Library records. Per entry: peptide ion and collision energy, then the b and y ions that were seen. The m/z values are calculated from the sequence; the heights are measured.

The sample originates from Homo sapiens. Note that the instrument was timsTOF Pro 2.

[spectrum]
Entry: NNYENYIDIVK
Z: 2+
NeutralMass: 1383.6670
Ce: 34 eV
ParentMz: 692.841
mz	Relative intensity (%)	label
246.181	58	y2
359.265	53	y3
392.156	67	b3
474.292	79	y4
521.199	74	b4
587.376	81	y5
635.242	35	b5
750.440	90	y6
798.305	38	b6
864.483	100	y7
911.389	10	b7
993.525	79	y8
1026.416	34	b8
1139.500	42	b9
1156.589	49	y9
1238.569	32	b10
1270.631	27	y10

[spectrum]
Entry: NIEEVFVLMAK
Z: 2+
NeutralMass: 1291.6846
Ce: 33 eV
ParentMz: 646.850
mz	Relative intensity (%)	label
228.134	52	b2
357.177	22	b3
486.219	29	b4
585.288	32	b5
708.411	52	y6
807.480	18	y7
936.522	100	y8
1065.565	27	y9
1075.549	10	b9

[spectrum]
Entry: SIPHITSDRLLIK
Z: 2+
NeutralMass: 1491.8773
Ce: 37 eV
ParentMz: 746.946
mz	Relative intensity (%)	label
373.281	55	y3
435.235	16	b4
548.319	100	b5
642.466	53	y5
649.367	9	b6
757.493	44	y6
844.525	45	y7
945.573	30	y8
1058.657	9	y9
1120.611	37	b10
1195.716	17	y10
1292.769	55	y11